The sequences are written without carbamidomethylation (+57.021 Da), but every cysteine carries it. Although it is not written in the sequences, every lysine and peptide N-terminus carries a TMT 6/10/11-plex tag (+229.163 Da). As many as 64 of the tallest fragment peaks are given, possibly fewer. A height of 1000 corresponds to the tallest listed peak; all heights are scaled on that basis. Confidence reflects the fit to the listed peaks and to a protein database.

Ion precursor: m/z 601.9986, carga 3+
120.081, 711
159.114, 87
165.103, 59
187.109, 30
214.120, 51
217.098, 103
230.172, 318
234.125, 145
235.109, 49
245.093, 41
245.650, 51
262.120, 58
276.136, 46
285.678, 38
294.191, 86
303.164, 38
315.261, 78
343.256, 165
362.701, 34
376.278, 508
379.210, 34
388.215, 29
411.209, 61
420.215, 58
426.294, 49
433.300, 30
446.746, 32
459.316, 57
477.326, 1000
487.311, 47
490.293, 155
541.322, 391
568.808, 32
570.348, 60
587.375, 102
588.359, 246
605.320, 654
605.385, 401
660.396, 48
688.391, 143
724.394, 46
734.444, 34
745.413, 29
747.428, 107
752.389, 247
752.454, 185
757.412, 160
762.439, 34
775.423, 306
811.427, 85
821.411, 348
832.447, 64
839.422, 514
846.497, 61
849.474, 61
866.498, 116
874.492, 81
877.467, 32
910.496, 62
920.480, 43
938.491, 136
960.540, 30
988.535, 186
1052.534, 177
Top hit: LM[+15.9949]DFSVNFQTK (confidence 99%)
Formula: C76[13C]8H132N16[15N]2O23S
Calculated monoisotopic mass: 1802.9643 Da
Precursor error: +5.4 ppm
Matched intensity: 87%
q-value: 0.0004
Protein match: Peptidoglycan-binding LysM (Dhaf_2273, B8FSU3)
Location: 169-179
Species: Desulfitobacterium hafniense
Observed mass: 1802.974 Da
Interpreted peaks: 376.278 [y1 +K] | 477.326 [y2 +T] | 605.385 [y3 +Q] | 752.454 [y4 +F] | 866.498 [y5 +N] | 343.256 [b1 +L] | 490.293 [b2 +M[+15.9949]] | 605.320 [b3 +D] | 752.389 [b4 +F] | 839.422 [b5 +S] | 938.491 [b6 +V] | 1052.534 [b7 +N] | 459.316 [y2-H2O] | 587.375 [y3-H2O] | 588.359 [y3-NH3] | 294.191 [y3-H2O^2] | 734.444 [y4-H2O] | 849.474 [y5-NH3] | 426.294 [b2-CH4SO] | 541.322 [b3-CH4SO] | 688.391 [b4-CH4SO] | 775.423 [b5-CH4SO] | 821.411 [b5-H2O] | 874.492 [b6-CH4SO] | 920.480 [b6-H2O] | 988.535 [b7-CH4SO] | 315.261 [a1] | 724.394 [a4] | 811.427 [a5] | 910.496 [a6] | 159.114 [internal SV-CO] | 187.109 [internal SV] | 214.120 [internal VN] | 217.098 [internal FS-H2O] | 234.125 [internal NF-CO] | 235.109 [internal FS] | 262.120 [internal NF] | 276.136 [internal FQ] | 120.081 [F immonium] | 230.172 [tag ion]

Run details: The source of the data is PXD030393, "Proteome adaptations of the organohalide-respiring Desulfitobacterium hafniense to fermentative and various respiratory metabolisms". The origin of the sample is Desulfitobacterium hafniense DCB-2. Sample conditions: strain: DCB-2; material: cells; extract: OFF-Gel peptide fraction; fraction: 06. Digestion of the proteins employed trypsin. Measured on Orbitrap Fusion Lumos (HCD).